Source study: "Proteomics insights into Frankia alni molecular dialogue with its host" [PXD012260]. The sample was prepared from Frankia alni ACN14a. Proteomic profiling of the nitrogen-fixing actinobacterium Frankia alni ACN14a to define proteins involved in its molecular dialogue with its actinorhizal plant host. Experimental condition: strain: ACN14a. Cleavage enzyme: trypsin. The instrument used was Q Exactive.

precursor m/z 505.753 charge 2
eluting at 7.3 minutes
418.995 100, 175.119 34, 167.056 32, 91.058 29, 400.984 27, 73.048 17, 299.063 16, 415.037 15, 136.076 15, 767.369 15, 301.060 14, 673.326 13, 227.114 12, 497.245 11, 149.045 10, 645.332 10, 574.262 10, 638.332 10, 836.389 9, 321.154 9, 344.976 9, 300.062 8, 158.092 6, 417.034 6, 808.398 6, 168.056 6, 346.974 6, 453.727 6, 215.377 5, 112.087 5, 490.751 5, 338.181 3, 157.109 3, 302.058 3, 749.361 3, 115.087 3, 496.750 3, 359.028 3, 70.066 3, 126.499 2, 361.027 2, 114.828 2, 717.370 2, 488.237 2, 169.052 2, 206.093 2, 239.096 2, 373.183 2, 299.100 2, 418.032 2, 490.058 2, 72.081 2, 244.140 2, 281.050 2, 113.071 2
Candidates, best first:
1) SRESNVYR	firm, 99%
Monoisotopic mass: 1009.4941 Da
Backbone bonds with an ion: 5 of 7
From protein: succinate dehydrogenase (sdhA, Q0RE27)
Position in protein: 116-123
Measured neutral mass: 1009.491 Da
Annotation:
175.119: y1
136.076: imm(Y)
767.369: y6
673.326: b6
227.114: b2-NH3
497.245: prec-NH3++
645.332: a6
574.262: b5
638.332: y5
836.389: b7
321.154: y2-NH3
158.092: y1-NH3
808.398: a7
453.727: y7-NH3++
112.087: imm(R-NH3)
338.181: y2
157.109: y1-H2O
749.361: y6-H2O
496.750: prec-H2O++
373.183: b3
72.081: imm(V)
244.140: b2